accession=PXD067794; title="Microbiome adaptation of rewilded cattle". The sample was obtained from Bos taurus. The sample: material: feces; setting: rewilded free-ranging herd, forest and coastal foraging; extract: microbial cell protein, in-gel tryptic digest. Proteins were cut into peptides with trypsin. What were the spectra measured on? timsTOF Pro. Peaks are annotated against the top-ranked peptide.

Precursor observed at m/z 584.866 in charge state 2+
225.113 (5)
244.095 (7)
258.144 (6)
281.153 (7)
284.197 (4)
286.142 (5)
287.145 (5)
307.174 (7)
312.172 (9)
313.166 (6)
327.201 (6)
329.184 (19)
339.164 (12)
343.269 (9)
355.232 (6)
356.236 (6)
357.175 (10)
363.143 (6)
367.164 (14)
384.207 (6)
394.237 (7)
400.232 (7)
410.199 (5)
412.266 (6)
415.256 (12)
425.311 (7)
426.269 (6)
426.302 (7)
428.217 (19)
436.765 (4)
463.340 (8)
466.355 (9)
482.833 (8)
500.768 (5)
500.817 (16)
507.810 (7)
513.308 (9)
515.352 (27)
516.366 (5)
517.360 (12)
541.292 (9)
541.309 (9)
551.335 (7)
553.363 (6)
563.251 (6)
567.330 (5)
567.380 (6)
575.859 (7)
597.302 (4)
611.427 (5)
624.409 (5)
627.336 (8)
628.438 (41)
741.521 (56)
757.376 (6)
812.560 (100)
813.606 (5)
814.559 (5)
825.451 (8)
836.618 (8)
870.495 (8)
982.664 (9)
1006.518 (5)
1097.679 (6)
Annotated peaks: y5 at 515.352; y6 at 628.438; y7 at 741.521; y8 at 812.560; y10 at 982.664; y11 at 1097.679; b3 at 244.095; b4 at 357.175; b5 at 428.217; b6 at 541.292; b4-H2O at 339.164; b5-H2O at 410.199; a4 at 329.184; precursor-H2O²⁺ at 575.859; internal LIG at 284.197; internal GLAL at 355.232
Sequence: ADGLALIGVLVK
Estimated confidence: 0.99
Mods: none
Intensity explained: 50%
Backbone bonds with an ion: 7 of 11
Measured neutral mass: 1167.717 Da
Residues whose order the peaks leave open: G8-K12